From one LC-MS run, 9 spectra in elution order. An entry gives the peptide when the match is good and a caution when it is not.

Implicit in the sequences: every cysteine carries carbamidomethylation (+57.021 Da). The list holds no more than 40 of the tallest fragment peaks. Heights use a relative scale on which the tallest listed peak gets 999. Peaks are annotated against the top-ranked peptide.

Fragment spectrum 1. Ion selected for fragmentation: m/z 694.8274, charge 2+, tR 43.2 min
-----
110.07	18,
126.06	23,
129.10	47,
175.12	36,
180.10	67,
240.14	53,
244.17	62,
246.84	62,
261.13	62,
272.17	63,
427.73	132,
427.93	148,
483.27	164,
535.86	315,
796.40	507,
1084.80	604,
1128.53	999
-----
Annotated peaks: y1 +R (175.12), y2 +P (272.17), y4 +PN (483.27), y7 +PSE (796.40), y11 (1128.53), b2 +IM[Oxidation] (261.13)
Candidate sequences:
#1 IM[Oxidation]SSSAPSEPNPR	90%
Precursor error: +0.0 ppm
Share of listed intensity explained: 54%

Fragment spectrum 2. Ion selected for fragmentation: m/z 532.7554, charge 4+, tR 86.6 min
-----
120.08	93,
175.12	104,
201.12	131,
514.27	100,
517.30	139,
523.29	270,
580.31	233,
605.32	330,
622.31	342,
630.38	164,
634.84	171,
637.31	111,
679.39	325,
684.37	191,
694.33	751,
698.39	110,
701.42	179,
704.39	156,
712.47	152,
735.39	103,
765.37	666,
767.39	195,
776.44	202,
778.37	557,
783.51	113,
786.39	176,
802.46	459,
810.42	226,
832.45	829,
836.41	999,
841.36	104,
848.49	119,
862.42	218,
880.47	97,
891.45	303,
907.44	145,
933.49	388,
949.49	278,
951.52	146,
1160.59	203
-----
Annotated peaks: y1 +R (175.12), y4 +HFY (622.31), y5 +L (735.39), y6 +P (832.45), y7 +T (933.49), y9^2 +PE (580.31), y14-18^2 (862.42), immonium F (120.08)
Candidate sequences:
#1 GAEEPHNAYPETPLHFYR	90%
Precursor error: +5.4 ppm
Share of listed intensity explained: 22%

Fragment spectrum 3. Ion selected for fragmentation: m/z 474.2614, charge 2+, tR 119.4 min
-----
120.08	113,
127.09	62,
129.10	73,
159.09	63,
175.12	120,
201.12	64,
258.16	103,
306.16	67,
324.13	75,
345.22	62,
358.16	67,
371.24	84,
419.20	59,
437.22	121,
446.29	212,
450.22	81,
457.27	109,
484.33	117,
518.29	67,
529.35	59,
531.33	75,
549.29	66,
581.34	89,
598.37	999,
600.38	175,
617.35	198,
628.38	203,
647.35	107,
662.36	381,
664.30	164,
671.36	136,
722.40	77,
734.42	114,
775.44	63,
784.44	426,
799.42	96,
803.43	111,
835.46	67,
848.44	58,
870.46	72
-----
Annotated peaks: y1 +R (175.12), y5 (662.36), y6 +W (848.44), y3-64 (371.24), y4-64 (484.33), y5-64 (598.37), y6-64 (784.44), a2 (258.16), immonium W (159.09)
Candidate sequences:
#1 VWNLLM[Oxidation]R	80%
#2 VWDLKMR	10%

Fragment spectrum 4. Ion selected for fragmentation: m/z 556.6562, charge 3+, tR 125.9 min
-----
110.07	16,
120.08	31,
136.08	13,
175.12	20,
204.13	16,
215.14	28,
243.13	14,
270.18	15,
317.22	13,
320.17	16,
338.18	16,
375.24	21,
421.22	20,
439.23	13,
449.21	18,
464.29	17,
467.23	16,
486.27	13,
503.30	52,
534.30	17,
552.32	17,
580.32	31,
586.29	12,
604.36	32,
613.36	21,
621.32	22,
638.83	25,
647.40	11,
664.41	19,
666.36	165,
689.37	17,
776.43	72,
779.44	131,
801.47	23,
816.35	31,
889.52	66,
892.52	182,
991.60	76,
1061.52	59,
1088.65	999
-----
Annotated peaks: y1 +R (175.12), y3 +TV (375.24), y4 +Q (503.30), y5 +Y (666.36), y6 +L (779.44), y7 +I (892.52), y8 +V (991.60), y9 +P (1088.65), y10^2 +H (613.36), b2 +LE (243.13), b5 +ISH (580.32), b7 +PV (776.43), b8 +I (889.52), y4-17 (486.27), y10-18^2 (604.36), a2 (215.14), a5 (552.32), internal-ISH-18 (320.17), internal-ISH (338.18), internal-SHPV (421.22), internal-EISH (467.23), immonium H (110.07), immonium Y (136.08)
Candidate sequences:
#1 LEISHPVILYQTVR	99%
Precursor error: +3.7 ppm
Share of listed intensity explained: 85%

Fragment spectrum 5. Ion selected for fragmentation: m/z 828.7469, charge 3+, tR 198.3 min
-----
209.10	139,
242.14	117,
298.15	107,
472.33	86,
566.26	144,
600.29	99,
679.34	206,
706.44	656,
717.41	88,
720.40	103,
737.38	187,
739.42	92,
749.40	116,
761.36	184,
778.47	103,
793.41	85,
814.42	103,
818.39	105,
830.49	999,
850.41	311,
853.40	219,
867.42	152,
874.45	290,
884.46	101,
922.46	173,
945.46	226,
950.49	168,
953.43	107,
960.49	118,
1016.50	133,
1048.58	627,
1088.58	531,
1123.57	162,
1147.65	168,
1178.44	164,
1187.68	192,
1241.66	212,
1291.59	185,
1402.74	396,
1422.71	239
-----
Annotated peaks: y6 (737.38), y7 +H (874.45), y9 +TL (1088.58), y13 (1402.74), b2 +AH (209.10), b5 +IED (566.26), b6 +I (679.34), b8 +GN (850.41), y11-17 (1241.66)
Candidate sequences:
#1 AHIEDIGNMTSGGLTLHSFLDQK	90%
Precursor error: +3.0 ppm
Share of listed intensity explained: 28%

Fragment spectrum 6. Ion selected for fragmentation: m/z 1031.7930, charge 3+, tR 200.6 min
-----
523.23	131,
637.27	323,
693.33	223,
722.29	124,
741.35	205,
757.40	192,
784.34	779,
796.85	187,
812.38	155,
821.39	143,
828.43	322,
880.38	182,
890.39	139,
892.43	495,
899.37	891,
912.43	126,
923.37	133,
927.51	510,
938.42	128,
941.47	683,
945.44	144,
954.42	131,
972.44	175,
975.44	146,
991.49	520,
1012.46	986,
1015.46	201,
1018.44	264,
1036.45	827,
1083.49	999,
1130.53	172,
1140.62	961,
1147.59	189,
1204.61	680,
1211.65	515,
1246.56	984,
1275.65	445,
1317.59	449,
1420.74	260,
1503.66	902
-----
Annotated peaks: y4 (523.23), y6 +GG (637.27), y7 +F (784.34), y8 +D (899.37), y9 +I (1012.46), y10 +A (1083.49), y11 +Y (1246.56), y12 +A (1317.59), y14 +GE (1503.66), b8 (923.37), b9 +L (1036.45), b9-64 (972.44), b9-18 (1018.44)
Candidate sequences:
#1 M[Oxidation]LDSCVSNLPTGAEVGEAYAIDFGGSTCR	90%
Precursor error: +1.5 ppm
Share of listed intensity explained: 49%

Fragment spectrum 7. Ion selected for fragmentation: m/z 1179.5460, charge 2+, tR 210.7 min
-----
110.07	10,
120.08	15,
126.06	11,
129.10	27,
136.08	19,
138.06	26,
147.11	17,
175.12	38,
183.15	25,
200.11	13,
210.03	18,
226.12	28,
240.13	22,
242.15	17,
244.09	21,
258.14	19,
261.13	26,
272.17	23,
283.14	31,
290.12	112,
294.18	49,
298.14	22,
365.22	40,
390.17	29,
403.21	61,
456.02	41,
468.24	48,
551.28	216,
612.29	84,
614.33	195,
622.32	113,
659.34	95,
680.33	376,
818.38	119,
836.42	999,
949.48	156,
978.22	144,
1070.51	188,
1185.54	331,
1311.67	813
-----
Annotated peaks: y1 +K (147.11), y2 +F (294.18), y3 +A (365.22), y5 +GE (551.28), y6 +E (680.33), y8 +GV (836.42), y9 +I (949.48), y12 +TNF (1311.67), b3 +AAM[Oxidation] (290.12), b4 +L (403.21), y1-18 (129.10), b3-64 (226.12), b5-64 (468.24), internal-M[Oxidation]L (261.13), internal-M[Oxidation]LE (390.17), immonium F (120.08)
Candidate sequences:
#1 AAM[Oxidation]LEGEDDVTNFIGVEGEAFK	90%
Precursor error: +1.8 ppm
Share of listed intensity explained: 65%

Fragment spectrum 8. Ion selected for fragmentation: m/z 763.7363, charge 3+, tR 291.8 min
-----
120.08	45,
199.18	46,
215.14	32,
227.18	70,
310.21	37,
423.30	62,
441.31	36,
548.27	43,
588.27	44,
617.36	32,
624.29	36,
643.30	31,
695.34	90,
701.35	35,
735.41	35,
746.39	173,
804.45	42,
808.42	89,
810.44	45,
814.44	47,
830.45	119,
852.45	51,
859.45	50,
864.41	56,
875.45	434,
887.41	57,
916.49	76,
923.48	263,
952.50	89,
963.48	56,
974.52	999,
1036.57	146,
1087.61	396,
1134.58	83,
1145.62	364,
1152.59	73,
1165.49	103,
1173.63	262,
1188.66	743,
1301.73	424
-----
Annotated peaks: y7 (735.41), y9 +TS (923.48), y10 +L (1036.57), y11 +H (1173.63), y18^2 (916.49), immonium F (120.08)
Candidate sequences:
#1 GTVEAAAAFVAQHLTSSSPFAVK	60%
#2 another sequence or form	40%

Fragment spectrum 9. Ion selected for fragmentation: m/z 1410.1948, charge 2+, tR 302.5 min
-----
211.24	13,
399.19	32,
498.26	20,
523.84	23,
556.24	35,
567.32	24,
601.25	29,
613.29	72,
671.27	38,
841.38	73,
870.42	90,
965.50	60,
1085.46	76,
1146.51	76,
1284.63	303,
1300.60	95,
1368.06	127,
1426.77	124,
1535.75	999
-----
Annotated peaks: y4 (556.24), y5 +D (671.27), y7 +AV (841.38), y13 (1535.75), b4 (399.19), b12 (1284.63), internal-PATEV (498.26), internal-PQLLD (567.32)
Candidate sequences:
#1 SDVPATEVDEKLPQLLDQAVDDMYK	60%
#2 another sequence or form	40%

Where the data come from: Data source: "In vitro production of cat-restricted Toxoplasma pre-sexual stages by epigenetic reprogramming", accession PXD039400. The study's record names Homo sapiens and Toxoplasma gondii RH. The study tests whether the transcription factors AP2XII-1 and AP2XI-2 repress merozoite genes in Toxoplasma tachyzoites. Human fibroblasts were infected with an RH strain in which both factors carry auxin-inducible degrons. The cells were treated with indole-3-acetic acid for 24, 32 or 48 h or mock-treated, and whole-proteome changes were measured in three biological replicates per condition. Sample details: strain: RH AP2XII-1 mAID / AP2XI-2 mAID; material: infected human foreskin fibroblast cells; genotype: AP2XII-1 and AP2XI-2 conditional double knockdown (auxin-inducible degron); treatment: indole-3-acetic acid (AP2 depletion); time: 48 h; medium: DMEM with 10% fetal bovine serum. Proteolysis was carried out with trypsin. Instrument: Q Exactive HF.